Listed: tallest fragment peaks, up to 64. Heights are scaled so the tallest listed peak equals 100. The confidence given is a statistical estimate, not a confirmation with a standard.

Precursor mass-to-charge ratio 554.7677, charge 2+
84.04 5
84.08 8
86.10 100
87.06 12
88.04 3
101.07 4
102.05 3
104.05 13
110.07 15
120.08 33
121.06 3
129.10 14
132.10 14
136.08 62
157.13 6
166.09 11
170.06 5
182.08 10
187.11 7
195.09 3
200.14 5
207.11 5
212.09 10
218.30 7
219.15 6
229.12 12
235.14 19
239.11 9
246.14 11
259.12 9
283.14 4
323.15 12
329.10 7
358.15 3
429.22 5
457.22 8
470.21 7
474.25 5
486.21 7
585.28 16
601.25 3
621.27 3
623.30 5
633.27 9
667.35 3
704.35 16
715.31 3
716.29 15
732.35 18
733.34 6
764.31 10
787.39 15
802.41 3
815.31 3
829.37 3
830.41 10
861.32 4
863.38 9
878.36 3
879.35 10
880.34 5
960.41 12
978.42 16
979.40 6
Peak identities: 132.10 [y1 +L] | 246.14 [y2 +N] | 457.22 [b4] | 585.28 [b5 +Q] | 732.35 [b6 +F] | 863.38 [b7 +M] | 829.37 [y7-NH3] | 960.41 [b8-NH3] | 235.14 [a2] | 429.22 [a4] | 704.35 [a6] | 195.09 [internal GH] | 323.15 [internal GHQ] | 358.15 [internal YGH] | 470.21 [internal GHQF] | 486.21 [internal YGHQ] | 84.04 [imm Q-NH3] | 86.10 [imm L/I] | 87.06 [imm N] | 101.07 [imm Q] | 104.05 [imm M] | 110.07 [imm H] | 120.08 [imm F] | 136.08 [imm Y]
Top hit: VYGHQFMNL, secure
Mods: none
Precursor error: +3.3 ppm
Intensity explained: 59%
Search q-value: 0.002
Source protein: Protein MMS22-like (MMS22L, Q6ZRQ5)
Location: 236-244

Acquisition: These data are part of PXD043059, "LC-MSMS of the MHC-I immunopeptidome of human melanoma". Species: Homo sapiens. Sample details: extract: MHC class I immunoprecipitated peptides. The peptides were measured without protease digestion. Tandem mass spectra were obtained on orbitrap.